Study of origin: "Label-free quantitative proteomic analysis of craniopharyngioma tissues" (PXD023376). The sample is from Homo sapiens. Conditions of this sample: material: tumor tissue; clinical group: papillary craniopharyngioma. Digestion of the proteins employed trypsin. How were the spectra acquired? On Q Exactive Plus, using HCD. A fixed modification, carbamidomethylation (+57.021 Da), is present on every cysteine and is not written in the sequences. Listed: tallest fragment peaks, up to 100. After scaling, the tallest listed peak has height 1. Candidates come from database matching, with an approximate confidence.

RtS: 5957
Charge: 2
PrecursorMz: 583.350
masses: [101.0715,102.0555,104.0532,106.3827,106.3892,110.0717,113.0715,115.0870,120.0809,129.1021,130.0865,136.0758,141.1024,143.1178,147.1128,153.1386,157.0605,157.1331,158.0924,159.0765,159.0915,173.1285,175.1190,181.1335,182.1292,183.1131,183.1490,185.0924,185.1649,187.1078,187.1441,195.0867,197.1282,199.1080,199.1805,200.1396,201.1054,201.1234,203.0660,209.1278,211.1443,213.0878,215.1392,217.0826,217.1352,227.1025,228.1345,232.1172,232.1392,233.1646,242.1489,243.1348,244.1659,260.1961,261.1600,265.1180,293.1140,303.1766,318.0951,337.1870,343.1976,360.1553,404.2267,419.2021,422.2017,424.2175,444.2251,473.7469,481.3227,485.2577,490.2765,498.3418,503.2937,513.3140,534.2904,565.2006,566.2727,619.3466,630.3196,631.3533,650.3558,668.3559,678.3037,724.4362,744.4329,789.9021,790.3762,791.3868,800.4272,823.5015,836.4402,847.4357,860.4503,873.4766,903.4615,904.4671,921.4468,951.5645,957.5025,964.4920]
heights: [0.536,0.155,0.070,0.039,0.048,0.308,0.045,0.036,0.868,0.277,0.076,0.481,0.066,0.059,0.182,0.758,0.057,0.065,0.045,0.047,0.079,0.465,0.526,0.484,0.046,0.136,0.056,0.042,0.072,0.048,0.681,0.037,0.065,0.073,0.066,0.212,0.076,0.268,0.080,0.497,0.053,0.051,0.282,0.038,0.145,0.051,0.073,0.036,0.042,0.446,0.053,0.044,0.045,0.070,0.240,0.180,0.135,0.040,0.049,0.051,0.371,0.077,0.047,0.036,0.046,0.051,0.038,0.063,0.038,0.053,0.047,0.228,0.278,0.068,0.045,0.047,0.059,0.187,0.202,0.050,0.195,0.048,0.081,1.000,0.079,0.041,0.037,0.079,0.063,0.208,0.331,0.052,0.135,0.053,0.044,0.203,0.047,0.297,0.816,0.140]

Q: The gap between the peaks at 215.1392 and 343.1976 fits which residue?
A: The residue mass of glutamine (Q) is 128.0586, which matches the gap of 128.0584.

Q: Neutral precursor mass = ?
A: M = (m/z − 1.00728) × 2 = 1164.685 Da.

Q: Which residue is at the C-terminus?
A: Arginine, R.

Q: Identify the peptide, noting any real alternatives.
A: TIQVPEPILR 0.98

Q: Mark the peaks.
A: 101.0715 Q immonium | 102.0555 E immonium | 158.0924 y1-NH3+ | 175.1190 y1+ | 187.1441 a2+ | 197.1282 b2-H2O+ | 215.1392 b2+ | 343.1976 b3+ | 498.3418 y4+ | 650.3558 b6-H2O+ | 668.3559 b6+ | 724.4362 y6+ | 823.5015 y7+ | 951.5645 y8+

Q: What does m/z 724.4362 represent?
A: Ion y6+ is the peak at m/z 724.4362: the last 6 residues (PEPILR), charge 1+.